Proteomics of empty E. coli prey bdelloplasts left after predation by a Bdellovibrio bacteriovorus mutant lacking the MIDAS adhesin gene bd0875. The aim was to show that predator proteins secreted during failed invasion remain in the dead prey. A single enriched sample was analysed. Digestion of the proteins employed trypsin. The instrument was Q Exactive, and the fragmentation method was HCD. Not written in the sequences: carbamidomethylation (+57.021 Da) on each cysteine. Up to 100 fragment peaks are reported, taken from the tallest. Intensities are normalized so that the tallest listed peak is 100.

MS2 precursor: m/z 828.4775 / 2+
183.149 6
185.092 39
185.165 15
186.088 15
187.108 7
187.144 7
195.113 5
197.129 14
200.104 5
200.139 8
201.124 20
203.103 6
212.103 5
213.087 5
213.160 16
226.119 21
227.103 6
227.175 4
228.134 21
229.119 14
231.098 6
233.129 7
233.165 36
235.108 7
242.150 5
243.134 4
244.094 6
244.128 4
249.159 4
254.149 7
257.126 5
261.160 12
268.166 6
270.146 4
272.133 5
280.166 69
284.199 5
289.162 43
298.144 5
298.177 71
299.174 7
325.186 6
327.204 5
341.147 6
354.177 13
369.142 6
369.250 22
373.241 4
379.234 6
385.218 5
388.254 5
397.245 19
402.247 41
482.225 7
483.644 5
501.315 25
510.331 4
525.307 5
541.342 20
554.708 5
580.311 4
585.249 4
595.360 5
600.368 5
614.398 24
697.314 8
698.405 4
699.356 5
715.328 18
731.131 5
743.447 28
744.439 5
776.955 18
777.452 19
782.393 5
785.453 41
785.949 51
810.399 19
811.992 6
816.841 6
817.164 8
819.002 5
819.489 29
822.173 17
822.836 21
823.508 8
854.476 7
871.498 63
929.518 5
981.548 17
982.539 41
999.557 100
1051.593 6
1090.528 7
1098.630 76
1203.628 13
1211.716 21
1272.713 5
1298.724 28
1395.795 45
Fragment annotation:
- 289.162: y3
- 402.247: y4
- 501.315: y5
- 614.398: y6
- 743.447: y7
- 871.498: y8
- 999.557: y9
- 1098.630: y10
- 1211.716: y11
- 1395.795: y13
- 698.405: y13^2+
- 261.160: b2
- 785.453: b7
- 272.133: y3-17
- 385.218: y4-17
- 854.476: y8-17
- 981.548: y9-18
- 982.539: y9-17
- 233.165: a2
- 185.092: internal PS
- 185.165: internal LV-28
- 200.139: internal VQ-28
- 201.124: internal SL
- 213.160: internal LV
- 228.134: internal VQ
- 243.134: internal EL
- 257.126: internal QQ
- 280.166: internal LPS-18
- 298.177: internal LPS
- 327.204: internal VIGG
- 397.245: internal PSLV
- 525.307: internal PSLVQ
Sequences that fit:
1. FLPSLVQQELVIGGR, probability 99%
Elemental formula: C76H126N20O21
Calculated monoisotopic mass: 1654.9406 Da
Error: -0.1 ppm
Matched intensity: 59%
Cleavages seen: 10 of 14
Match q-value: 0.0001
Neutral mass: 1654.940 Da
Residues whose order the peaks leave open: F1-L2, P3-S4, G13-R15